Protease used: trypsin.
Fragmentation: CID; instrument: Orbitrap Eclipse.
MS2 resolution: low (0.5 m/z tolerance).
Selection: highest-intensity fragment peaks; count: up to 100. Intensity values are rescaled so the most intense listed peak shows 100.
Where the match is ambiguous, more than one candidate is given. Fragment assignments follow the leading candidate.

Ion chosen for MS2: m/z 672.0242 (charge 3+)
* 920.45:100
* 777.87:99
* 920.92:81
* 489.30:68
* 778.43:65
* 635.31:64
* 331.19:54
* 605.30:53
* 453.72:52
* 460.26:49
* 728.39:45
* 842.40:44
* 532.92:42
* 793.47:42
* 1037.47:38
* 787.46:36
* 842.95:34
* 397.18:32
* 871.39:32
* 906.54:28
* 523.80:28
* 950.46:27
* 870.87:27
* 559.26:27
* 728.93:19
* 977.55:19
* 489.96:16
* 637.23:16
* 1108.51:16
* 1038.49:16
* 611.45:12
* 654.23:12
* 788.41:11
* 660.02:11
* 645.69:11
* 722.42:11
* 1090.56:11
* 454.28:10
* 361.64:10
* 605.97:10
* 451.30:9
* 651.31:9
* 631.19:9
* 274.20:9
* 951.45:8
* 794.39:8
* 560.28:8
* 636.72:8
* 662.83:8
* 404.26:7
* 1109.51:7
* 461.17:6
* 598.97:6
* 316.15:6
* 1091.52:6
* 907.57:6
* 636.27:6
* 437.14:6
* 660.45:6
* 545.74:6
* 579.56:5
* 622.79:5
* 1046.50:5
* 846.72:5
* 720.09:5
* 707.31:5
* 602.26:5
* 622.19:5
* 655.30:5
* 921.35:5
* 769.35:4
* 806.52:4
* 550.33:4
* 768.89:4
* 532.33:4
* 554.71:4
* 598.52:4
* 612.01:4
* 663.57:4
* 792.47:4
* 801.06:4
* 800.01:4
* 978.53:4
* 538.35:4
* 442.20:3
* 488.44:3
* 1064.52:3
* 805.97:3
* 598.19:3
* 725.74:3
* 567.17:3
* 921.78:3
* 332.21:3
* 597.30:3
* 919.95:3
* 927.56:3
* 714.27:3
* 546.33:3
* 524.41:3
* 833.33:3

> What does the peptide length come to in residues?
The peptide is 16 residues long.

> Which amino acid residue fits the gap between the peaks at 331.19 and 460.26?
The peaks are 129.07 apart, matching glutamate (E) with residue mass 129.04.

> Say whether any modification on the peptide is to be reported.
Yes - a TMTpro tag on the N-terminus and carbamidomethylation on C3.

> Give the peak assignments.
274.20 y2, 331.19 y3, 460.26 y4, 559.26 y5, 787.46 y7, 950.46 y8, 1037.47 y9, 1108.51 y10, 611.45 y11 2+, 805.97 y15 2+, 404.26 b1, 651.31 b3, 722.42 b4, 361.64 b4 2+, 793.47 b5, 906.54 b6, 977.55 b7, 1064.52 b8, 532.92 b8 2+, 728.39 b11 2+, 777.87 b12 2+, 842.40 b13 2+, 871.39 b14 2+, 920.45 b15 2+, 442.20 y4-H2O, 1090.56 y10-H2O, 523.80 b8-H2O 2+, 605.30 b9-H2O 2+, 461.17 y4 isotope, 560.28 y5 isotope, 788.41 y7 isotope, 794.39 b5 isotope, 907.57 b6 isotope, 951.45 y8 isotope, 978.53 b7 isotope, 1038.49 y9 isotope, 1109.51 y10 isotope

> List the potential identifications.
(+304.21)-VSC(+57.02)AALASYDLVEGVR
Confidence: almost certain
Other possibilities: none

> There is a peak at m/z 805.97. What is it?
What appears at m/z 805.97 is y15 2+, namely the last 15 residues (SCAALASYDLVEGVR), charge 2+.

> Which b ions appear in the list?
b1, b3, b4, b5, b6, b7, b8, b11, b12, b13, b14 and b15.

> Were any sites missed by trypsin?
Zero.

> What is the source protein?
3-hydroxyisobutyryl-CoA hydrolase (KY5_7616, A0A291QMC7), residues 296 to 311.